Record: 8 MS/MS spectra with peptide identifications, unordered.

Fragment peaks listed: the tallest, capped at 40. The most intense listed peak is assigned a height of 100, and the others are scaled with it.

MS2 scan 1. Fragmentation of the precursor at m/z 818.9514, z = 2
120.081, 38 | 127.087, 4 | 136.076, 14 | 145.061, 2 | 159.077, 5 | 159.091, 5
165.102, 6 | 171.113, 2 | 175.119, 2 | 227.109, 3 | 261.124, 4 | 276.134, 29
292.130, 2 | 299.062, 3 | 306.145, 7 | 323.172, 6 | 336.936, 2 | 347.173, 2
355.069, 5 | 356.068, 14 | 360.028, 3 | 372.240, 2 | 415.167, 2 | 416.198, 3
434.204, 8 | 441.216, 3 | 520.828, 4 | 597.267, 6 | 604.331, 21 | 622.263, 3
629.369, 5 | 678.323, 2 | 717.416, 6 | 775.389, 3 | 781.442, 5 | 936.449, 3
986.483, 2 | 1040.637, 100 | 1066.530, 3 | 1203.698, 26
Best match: SAFQYPLLIGSEALK
Confidence: 90%
Calculated mass: 1635.8872 Da
Residues the ladder does not order: S1-A2, P6-L8, G10-K15
Interpreted peaks: 120.081 -> imm F, 136.076 -> imm Y, 145.061 -> internal-GS, 159.077 -> b2, 171.113 -> internal-IG, 261.124 -> internal-YP, 276.134 -> internal-FQ, 292.130 -> internal-QY, 306.145 -> b3, 347.173 -> internal-AFQ, 416.198 -> b4-H2O, 434.204 -> b4, 597.267 -> b5, 604.331 -> y6, 717.416 -> y7, 1040.637 -> y10, 1203.698 -> y11

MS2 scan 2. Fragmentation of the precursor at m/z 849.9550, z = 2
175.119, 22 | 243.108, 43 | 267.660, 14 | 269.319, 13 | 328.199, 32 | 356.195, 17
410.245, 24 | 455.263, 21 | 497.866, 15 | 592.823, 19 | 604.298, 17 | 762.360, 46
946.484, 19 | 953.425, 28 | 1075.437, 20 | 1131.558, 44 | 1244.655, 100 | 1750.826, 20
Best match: AGNLVLANAIGTGVADDK
Confidence: 90%
Calculated mass: 1697.8948 Da
Residues the ladder does not order: A1-N3, A7-N8, A9-I10, G11-T12, G13-K18
Interpreted peaks: 243.108 -> b3, 328.199 -> a4, 356.195 -> b4, 455.263 -> b5, 604.298 -> y6, 762.360 -> y8, 946.484 -> y10, 1131.558 -> y12, 1244.655 -> y13

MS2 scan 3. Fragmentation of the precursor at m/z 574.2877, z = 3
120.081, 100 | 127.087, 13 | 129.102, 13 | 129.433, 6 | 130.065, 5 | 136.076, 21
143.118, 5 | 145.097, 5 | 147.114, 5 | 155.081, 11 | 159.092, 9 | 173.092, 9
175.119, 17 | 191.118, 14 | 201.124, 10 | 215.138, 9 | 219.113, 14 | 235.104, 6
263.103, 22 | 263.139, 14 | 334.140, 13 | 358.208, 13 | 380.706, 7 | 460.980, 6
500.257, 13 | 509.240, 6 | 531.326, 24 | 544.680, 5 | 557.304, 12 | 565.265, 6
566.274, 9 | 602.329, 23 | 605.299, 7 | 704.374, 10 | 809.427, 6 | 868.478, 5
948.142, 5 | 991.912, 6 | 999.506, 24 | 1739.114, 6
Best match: FDAFAGLPHYPFPGGK
Confidence: 90%
Calculated mass: 1719.8409 Da
Residues the ladder does not order: F1-D2, F4-L7, P8-Y10, P11-F12, P13-G15
Interpreted peaks: 120.081 -> imm F, 127.087 -> internal-PG-CO, 129.102 -> y1-H2O, 136.076 -> imm Y, 147.114 -> y1, 155.081 -> internal-PG, 191.118 -> internal-AF-CO, 219.113 -> internal-AF, 263.103 -> b2, 334.140 -> b3, 358.208 -> y4, 500.257 -> y9^2+, 602.329 -> y6, 999.506 -> y9

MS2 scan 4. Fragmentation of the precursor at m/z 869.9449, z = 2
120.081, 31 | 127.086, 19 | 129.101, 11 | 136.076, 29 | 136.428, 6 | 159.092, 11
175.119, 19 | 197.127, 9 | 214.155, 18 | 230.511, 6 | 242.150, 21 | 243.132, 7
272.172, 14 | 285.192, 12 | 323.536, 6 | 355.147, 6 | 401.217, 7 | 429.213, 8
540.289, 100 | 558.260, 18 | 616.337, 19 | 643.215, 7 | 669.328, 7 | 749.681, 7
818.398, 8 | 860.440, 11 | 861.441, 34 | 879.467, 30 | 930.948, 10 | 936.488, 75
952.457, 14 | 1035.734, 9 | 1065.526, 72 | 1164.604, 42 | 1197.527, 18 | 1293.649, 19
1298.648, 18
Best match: QLGFEVEGPLEPGNPR
Confidence: 99%
Calculated mass: 1737.8686 Da
Protein's organism: Pseudomonas aeruginosa
Residues the ladder does not order: Q1-L2, G3-F4, P9-L10, P12-N14
Interpreted peaks: 120.081 -> imm F, 175.119 -> y1, 214.155 -> a2, 242.150 -> b2, 243.132 -> internal-LE, 272.172 -> y2, 429.213 -> b4-NH3, 540.289 -> y5, 558.260 -> b5-NH3, 669.328 -> y6, 879.467 -> y8, 936.488 -> y9, 1065.526 -> y10, 1164.604 -> y11, 1293.649 -> y12

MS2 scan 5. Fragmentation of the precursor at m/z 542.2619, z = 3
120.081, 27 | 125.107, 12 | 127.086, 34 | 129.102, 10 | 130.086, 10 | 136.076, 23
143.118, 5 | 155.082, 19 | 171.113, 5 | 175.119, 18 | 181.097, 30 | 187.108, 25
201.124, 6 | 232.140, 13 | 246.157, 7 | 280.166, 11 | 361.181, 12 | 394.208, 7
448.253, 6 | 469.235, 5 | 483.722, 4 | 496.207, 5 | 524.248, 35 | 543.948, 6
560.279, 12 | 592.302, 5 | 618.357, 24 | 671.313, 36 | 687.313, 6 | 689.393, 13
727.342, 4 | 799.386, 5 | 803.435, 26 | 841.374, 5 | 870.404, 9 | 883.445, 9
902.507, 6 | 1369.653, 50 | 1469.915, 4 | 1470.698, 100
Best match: GPTGERNELFYEGR
Confidence: 99%
Calculated mass: 1623.7641 Da
Residues the ladder does not order: G1-P2, G4-E5, R6-E8
Interpreted peaks: 120.081 -> imm F, 127.086 -> a2, 136.076 -> imm Y, 155.082 -> b2, 175.119 -> y1, 181.097 -> y3^2+, 232.140 -> y2, 361.181 -> y3, 524.248 -> y4, 592.302 -> y9^2+, 671.313 -> y5, 727.342 -> y12-NH3^2+, 841.374 -> b8, 1369.653 -> y11, 1470.698 -> y12

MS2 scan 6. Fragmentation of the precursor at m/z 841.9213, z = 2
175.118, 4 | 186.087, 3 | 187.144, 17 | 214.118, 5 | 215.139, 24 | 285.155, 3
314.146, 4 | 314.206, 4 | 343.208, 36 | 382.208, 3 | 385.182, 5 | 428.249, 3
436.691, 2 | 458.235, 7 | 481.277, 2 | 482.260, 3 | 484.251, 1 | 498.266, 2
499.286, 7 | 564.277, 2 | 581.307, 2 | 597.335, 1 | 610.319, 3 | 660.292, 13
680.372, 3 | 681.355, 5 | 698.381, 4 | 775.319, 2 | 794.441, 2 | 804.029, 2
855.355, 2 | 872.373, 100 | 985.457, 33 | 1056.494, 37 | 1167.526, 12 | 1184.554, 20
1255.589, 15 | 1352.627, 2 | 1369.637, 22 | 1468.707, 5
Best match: TLVNAQALPDSDDPAR
Confidence: 99%
Calculated mass: 1681.8271 Da
Residues the ladder does not order: T1-L2, S11-D12, P14-A15
Interpreted peaks: 175.118 -> y1, 186.087 -> internal-NA, 187.144 -> a2, 214.118 -> internal-VN, 215.139 -> b2, 285.155 -> internal-VNA, 314.146 -> internal-NAQ, 314.206 -> b3, 343.208 -> y3, 385.182 -> internal-NAQA, 428.249 -> b4, 436.691 -> y8^2+, 458.235 -> y4, 481.277 -> b5-H2O, 482.260 -> b5-NH3, 499.286 -> b5, 610.319 -> b6-NH3, 660.292 -> y6, 680.372 -> b7-H2O, 681.355 -> b7-NH3, 698.381 -> b7, 775.319 -> y7, 794.441 -> b8-NH3, 872.373 -> y8, 985.457 -> y9, 1056.494 -> y10, 1167.526 -> y11-NH3, 1184.554 -> y11, 1255.589 -> y12, 1369.637 -> y13, 1468.707 -> y14

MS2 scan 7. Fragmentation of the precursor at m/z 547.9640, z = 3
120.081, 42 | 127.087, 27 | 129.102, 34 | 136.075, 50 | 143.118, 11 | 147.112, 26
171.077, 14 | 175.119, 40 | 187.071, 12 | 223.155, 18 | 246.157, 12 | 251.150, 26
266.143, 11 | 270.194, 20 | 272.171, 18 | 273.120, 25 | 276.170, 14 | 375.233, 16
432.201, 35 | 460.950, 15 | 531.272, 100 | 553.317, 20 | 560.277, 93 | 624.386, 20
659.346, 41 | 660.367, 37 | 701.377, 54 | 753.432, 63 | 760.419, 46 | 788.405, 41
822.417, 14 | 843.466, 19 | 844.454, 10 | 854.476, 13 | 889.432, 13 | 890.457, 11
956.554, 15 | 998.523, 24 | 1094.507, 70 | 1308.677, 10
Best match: LRPSLGETSGIVC[Carbamidomethyl]PR
Confidence: 99%
Calculated mass: 1640.8668 Da
Residues the ladder does not order: L1-R2, P3-G6
Interpreted peaks: 127.087 -> b2-NH3^2+, 175.119 -> y1, 266.143 -> y4^2+, 270.194 -> b2, 272.171 -> y2, 432.201 -> y3, 531.272 -> y4, 624.386 -> b6, 701.377 -> y6, 753.432 -> b7, 788.405 -> y7, 854.476 -> b8, 998.523 -> b10

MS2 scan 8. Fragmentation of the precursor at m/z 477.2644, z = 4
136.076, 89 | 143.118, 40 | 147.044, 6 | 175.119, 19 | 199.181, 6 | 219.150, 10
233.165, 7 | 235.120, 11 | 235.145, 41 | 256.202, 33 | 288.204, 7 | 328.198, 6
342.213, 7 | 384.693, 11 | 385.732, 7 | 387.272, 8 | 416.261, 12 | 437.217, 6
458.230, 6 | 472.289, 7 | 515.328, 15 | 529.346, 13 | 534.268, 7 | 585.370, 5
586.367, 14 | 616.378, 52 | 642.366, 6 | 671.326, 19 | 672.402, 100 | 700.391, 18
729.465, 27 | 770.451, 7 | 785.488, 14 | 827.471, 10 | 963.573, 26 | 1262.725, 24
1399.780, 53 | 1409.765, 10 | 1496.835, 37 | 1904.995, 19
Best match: YVFPHGELPHLSLAVAR
Confidence: 99%
Calculated mass: 1905.0261 Da
Residues the ladder does not order: Y1-F3, G6-L8, P9-H10, A14-A16
Interpreted peaks: 136.076 -> imm Y, 175.119 -> y1, 235.120 -> internal-PH, 235.145 -> a2, 328.198 -> y3-NH3, 416.261 -> y4, 437.217 -> internal-HGEL, 529.346 -> y5, 534.268 -> internal-PHGEL, 616.378 -> y6, 700.391 -> y13^2+, 729.465 -> y7, 963.573 -> y9, 1262.725 -> y12, 1399.780 -> y13, 1496.835 -> y14

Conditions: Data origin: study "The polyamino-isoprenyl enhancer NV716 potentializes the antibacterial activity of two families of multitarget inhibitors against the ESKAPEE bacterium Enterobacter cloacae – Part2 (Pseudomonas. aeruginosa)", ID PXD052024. Sampled organism(s): Pseudomonas aeruginosa BWHPSA046. Enzyme: trypsin. The instrument in this experiment was Q Exactive Plus. The software merged each recognised isotope cluster into one peak at charge 1.